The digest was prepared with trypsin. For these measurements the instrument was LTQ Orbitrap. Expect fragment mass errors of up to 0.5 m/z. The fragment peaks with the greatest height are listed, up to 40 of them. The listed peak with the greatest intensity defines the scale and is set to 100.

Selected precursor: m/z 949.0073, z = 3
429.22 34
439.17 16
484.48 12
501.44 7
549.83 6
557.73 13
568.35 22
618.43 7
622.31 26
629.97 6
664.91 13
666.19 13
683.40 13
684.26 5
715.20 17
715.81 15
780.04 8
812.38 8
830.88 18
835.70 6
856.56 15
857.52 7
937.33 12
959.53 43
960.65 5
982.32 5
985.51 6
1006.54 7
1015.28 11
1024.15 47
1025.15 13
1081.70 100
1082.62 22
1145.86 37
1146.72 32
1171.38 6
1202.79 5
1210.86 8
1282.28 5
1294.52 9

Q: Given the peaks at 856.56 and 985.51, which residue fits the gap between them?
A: A gap of 128.95 fits glutamate (E), residue mass 129.04.

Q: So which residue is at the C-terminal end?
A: Lysine, symbol K.

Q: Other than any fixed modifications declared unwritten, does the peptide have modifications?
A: Yes, record phosphorylation on S3.

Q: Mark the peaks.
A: y4 501.44, y7 856.56, y7^2 429.22, y8 985.51, y10^2 622.31, y12^2 715.20, y13^2 780.04, y16^2 959.53, y17^2 1024.15, y18^2 1081.70, y19^2 1145.86, y20^2 1210.86, b5-H2O 666.19, y7 13C 857.52

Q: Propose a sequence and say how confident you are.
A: EES(+79.97)EEDEDDEEGEEEEPEEEKPK (0.99)

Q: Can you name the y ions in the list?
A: y4, y7, y8, y10, y12, y13, y16, y17, y18, y19 and y20.

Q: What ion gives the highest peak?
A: m/z 1081.70 is due to y18^2, that is, the last 18 residues (DEDDEEGEEEEPEEEKPK), charge 2+.